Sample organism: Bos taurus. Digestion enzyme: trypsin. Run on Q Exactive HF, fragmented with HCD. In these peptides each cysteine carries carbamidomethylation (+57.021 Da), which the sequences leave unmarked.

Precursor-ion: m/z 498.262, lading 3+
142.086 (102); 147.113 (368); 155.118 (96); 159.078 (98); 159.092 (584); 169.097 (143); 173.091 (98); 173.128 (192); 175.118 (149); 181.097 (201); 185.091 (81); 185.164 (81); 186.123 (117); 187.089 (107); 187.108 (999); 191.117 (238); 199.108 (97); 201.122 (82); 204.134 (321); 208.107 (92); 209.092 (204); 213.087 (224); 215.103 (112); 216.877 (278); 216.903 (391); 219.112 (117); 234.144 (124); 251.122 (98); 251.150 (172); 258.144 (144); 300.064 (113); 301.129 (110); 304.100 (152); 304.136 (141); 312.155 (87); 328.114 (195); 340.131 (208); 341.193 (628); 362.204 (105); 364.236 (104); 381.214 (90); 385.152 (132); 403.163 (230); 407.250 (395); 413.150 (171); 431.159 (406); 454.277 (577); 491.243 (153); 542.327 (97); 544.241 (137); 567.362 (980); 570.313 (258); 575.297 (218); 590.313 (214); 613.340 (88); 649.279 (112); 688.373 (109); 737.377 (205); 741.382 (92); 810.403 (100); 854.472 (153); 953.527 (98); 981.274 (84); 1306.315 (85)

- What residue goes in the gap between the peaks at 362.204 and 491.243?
  Difference 129.039, in line with glutamate (E) (residue mass 129.043).

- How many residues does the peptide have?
  The peptide has 11 residues.

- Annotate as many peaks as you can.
  147.113,y1 +K
362.204,y3 +SQ
491.243,y4 +E
590.313,y5 +V
737.377,y6 +F
407.250,b3 +RLH
570.313,b4 +Y
258.144,y2-NH3
173.091,y3-NH3²⁺
159.092,Imm-W

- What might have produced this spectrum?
  RLHYWFVESQK
ID confidence: 99%
Other contenders: none